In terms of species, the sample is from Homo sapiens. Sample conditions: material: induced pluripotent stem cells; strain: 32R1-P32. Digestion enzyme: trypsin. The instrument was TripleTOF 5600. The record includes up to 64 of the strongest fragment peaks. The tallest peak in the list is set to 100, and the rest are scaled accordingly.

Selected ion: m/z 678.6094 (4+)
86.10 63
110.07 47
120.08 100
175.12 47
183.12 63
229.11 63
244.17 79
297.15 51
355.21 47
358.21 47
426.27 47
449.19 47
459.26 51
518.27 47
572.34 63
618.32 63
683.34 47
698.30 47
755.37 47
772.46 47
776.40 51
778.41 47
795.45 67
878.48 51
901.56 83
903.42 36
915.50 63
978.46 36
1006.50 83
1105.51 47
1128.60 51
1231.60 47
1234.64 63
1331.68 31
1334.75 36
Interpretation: NNPVHTLTEVELLAFTSC[+57.0215]LLSQPK
Probability correct: 60%
Neutral mass: 2710.408 Da
Fragment assignments: 86.10 = imm. L/I, 110.07 = imm. H, 120.08 = imm. F, 459.26 = y4, 572.34 = y5, 1006.50 = b9, 1234.64 = b22²⁺